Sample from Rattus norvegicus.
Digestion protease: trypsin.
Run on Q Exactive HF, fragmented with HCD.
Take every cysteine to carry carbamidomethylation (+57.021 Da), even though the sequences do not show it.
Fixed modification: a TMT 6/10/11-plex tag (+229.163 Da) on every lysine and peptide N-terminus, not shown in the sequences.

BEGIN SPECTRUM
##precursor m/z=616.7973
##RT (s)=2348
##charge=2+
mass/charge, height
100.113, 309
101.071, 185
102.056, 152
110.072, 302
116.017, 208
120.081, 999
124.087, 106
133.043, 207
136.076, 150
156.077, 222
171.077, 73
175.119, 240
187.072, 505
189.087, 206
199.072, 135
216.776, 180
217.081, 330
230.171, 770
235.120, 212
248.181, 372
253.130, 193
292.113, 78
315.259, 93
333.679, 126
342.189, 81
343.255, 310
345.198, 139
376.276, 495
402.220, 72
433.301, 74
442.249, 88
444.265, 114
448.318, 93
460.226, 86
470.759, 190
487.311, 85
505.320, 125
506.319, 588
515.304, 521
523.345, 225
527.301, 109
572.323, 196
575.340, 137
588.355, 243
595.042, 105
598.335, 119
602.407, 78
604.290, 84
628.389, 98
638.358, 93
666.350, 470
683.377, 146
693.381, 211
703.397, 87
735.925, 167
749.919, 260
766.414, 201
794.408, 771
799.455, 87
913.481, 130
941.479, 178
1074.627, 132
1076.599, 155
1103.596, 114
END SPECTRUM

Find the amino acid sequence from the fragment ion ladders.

Precursor m/z 616.7973, charge 2+, neutral mass 1231.580 Da.

b series, N-terminal residue first, counted from a proton (1.007):
b1 343.255: +342.248 = L/I with the terminal +229.16
b2 506.319: +163.064 = Y
b3 666.350: +160.031 = C(+57.02)
b4 794.408: +128.058 = Q
b5 941.479: +147.071 = F
Delta mass, final b ion to full peptide (MH+ minus water): 273.10 = a gap that may be C(+57.02) + L/I, or S + W (this step gives no order)

Combined: LYCQF[gap 273.10]. These steps give only the mass of each gap. L = Leu or Ile.

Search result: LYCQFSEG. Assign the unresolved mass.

273.10: SEG, 273.096 by calculation
Peptide mass: 1231.575 Da (calculated).

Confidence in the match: 0.98
Ion assignments: imm. Q at 101.071, imm. E at 102.056, imm. F at 120.081, imm. C(cam) at 133.043, imm. Y at 136.076, y2-H2O at 187.072, cleaved tag at 230.171, y3 at 292.113, a1 at 315.259, b1 at 343.255, b2 at 506.319, a3 at 638.358, b3 at 666.350, a4 at 766.414, b4 at 794.408, a5 at 913.481, b5 at 941.479